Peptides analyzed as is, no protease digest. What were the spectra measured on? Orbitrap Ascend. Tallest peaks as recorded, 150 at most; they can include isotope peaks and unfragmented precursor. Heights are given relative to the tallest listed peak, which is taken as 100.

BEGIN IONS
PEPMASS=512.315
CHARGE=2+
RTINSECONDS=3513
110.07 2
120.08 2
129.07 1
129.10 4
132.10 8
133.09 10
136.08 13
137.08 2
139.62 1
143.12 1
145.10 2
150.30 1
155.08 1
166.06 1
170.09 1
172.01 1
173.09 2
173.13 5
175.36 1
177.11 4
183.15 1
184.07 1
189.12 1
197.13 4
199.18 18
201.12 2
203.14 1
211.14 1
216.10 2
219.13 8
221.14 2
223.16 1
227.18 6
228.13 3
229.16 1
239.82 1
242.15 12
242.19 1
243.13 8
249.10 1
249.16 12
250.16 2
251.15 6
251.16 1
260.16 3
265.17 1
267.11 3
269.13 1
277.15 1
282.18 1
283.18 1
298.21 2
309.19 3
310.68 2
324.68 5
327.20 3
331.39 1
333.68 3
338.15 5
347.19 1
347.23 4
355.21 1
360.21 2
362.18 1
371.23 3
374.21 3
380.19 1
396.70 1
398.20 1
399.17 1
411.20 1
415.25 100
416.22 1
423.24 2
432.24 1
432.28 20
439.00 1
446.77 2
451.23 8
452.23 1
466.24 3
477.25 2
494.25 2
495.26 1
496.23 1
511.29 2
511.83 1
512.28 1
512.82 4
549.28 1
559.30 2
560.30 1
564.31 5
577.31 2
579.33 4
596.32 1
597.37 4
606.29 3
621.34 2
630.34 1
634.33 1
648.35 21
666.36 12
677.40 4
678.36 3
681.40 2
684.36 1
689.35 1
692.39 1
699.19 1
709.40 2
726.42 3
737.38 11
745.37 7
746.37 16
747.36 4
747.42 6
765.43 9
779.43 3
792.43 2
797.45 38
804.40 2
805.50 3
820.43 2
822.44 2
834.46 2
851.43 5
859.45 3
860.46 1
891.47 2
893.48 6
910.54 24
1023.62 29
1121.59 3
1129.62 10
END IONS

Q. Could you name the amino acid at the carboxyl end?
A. Leucine or isoleucine, L/I.

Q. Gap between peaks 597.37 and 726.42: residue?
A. Observed 129.05, residue mass 129.04, matched to glutamate (E).

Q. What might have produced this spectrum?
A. LLAEHIKSL (firm, 99%)

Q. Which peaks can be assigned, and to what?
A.
* 110.07 = imm(H)
* 132.10 = y1
* 199.18 = a2
* 201.12 = y2-H2O
* 219.13 = y2
* 227.18 = b2
* 298.21 = b3
* 338.15 = internal AEH
* 347.23 = y3
* 362.18 = internal EHI-H2O
* 380.19 = internal EHI
* 446.77 = b8 2+
* 451.23 = internal LAEH
* 564.31 = b5
* 597.37 = y5
* 677.40 = b6
* 709.40 = y6-NH3
* 726.42 = y6
* 797.45 = y7
* 805.50 = b7
* 910.54 = y8
* 1023.62 = p

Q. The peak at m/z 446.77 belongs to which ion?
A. mz=446.77; ion=b8 2+; description=the first 8 residues (LLAEHIKS), charge 2+

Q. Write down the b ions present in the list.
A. b2, b3, b5, b6, b7 and b8.

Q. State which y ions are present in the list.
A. y1, y2, y3, y5, y6, y7 and y8.

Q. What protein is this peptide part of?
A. Integrator complex subunit 3 (INTS3, Q68E01), residues 887 to 895.